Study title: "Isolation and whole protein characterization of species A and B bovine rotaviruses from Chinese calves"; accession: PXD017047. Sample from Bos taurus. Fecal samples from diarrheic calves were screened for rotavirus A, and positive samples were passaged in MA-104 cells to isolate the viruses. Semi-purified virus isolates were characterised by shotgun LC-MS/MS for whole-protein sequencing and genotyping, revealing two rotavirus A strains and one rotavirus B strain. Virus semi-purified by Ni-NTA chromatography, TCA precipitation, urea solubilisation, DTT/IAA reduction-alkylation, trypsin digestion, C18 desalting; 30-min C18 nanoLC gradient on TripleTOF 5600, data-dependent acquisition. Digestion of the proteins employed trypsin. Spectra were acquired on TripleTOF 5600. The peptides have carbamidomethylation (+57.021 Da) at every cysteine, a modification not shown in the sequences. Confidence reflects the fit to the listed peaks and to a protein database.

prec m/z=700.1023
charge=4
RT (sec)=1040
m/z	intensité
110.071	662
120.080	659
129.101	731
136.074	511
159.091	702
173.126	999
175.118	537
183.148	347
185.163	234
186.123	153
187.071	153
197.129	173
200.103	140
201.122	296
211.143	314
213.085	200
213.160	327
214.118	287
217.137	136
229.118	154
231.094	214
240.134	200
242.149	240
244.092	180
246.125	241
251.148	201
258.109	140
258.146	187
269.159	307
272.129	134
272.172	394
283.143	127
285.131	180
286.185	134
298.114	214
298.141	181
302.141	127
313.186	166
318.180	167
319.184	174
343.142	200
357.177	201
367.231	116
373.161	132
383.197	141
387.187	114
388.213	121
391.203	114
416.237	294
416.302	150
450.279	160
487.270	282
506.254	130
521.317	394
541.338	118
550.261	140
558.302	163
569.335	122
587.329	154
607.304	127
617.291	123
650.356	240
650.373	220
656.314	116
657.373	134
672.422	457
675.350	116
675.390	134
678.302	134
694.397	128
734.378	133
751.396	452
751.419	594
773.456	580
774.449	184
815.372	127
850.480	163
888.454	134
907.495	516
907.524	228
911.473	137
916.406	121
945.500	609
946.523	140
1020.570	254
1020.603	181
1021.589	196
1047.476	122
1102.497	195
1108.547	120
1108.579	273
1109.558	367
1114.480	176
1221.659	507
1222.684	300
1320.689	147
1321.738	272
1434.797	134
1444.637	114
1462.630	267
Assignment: ASSWWAHVEM[+15.9949]GPPDPILGVTEAFKR
Estimated probability: 75%
Lower-ranked matches: anything else, 25%
Peak labels:
* 159.091 = Imm-W
* 110.071 = Imm-H
* 120.080 = Imm-F
* 751.419 = y6
* 175.118 = y1
* 907.495 = y8
* 521.317 = y4
* 1020.570 = y9
* 650.356 = y5
* 850.480 = y7
* 450.279 = y3
* 678.302 = b12²⁺
* 286.185 = y2-NH3
* 734.378 = y6-NH3
* 387.187 = int GVTE